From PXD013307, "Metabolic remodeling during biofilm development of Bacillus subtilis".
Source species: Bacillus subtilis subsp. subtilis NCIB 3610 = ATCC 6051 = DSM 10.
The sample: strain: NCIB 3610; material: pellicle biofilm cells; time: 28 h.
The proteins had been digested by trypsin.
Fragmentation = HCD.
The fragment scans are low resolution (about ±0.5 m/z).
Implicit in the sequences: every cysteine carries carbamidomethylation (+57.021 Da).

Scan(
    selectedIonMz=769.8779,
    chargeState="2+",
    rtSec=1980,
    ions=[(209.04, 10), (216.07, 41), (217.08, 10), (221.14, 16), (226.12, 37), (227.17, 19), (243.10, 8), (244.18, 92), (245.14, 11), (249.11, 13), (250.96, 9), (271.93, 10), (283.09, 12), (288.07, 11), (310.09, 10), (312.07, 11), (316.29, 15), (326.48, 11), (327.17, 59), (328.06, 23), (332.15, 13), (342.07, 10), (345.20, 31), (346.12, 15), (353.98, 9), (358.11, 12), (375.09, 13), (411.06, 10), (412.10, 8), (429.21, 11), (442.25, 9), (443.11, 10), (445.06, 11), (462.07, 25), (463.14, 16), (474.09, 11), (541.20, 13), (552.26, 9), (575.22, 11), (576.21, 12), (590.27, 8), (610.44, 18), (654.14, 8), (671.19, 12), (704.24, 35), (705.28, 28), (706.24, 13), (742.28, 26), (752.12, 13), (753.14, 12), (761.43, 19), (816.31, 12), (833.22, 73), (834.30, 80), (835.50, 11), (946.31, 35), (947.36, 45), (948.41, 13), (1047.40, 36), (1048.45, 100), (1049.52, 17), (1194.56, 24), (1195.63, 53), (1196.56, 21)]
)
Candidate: NETFTIENQSSIR
Conf.: 99%
Molecular formula: C64H103N19O25; Calculated mass: 1537.7372 Da; Species: Bacillus subtilis; Measured neutral mass: 1537.741 Da
Annotation: {"216.07": "a2", "244.18": "b2", "288.07": "y2", "345.20": "b3", "358.11": "y3-NH3", "375.09": "y3", "445.06": "y4-NH3", "462.07": "y4", "474.09": "b4-H2O", "575.22": "b5-H2O", "576.21": "b5-NH3", "590.27": "y5", "704.24": "y6", "816.31": "y7-NH3", "833.22": "y7", "946.31": "y8", "1047.40": "y9", "1194.56": "y10"}